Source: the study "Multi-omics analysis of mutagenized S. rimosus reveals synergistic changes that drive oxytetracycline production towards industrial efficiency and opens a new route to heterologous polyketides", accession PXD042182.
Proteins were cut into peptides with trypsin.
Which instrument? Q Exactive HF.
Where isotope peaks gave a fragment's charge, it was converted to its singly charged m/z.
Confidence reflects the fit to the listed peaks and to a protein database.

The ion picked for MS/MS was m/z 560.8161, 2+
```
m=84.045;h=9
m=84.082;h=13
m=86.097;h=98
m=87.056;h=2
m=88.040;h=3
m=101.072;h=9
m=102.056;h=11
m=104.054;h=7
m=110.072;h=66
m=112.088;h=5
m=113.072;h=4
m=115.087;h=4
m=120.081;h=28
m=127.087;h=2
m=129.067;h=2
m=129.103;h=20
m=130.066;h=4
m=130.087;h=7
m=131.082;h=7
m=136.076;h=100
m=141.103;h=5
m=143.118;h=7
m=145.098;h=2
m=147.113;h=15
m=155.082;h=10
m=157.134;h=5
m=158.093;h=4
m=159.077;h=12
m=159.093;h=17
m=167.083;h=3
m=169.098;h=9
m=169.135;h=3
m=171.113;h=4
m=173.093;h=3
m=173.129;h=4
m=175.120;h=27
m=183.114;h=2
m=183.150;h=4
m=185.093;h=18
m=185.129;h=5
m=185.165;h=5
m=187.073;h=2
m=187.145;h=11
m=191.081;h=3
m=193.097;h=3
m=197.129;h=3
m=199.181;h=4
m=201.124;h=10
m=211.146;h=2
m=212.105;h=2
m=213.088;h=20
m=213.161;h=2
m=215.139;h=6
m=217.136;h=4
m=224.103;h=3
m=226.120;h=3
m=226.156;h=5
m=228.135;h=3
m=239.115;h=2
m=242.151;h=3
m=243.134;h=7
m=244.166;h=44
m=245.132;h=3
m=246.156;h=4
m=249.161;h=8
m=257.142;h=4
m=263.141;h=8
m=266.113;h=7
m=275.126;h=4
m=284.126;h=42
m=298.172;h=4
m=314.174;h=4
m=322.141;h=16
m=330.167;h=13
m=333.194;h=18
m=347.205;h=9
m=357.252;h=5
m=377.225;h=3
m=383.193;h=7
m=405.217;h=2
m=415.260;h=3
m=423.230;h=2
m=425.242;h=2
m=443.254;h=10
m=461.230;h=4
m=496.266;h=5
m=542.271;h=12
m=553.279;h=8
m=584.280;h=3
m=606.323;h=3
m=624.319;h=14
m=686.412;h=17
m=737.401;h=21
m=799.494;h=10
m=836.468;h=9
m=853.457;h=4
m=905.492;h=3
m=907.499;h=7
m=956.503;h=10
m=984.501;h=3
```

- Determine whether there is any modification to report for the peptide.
  Negative.

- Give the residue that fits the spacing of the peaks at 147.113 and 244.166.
  Observed 97.053, residue mass 97.053, matched to proline (P).

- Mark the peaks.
  Imm-E-H2O 84.045
Imm-K-NH3 84.082
Imm-L/I 86.097
Imm-E 102.056
y1-H2O 129.103
y1-NH3 130.087
a2 131.082
Imm-Y 136.076
y1 147.113
b2 159.077
y2-H2O 226.156
y2 244.166
b3 322.141
SLE internal 330.167
y3 357.252
LSLE internal 443.254
y6 686.412
y7 799.494

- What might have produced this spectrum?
  TGYLSLEIPK (prob. 0.99)

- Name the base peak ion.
  The annotation at m/z 136.076 is Imm-Y, which stands for the immonium ion of tyrosine.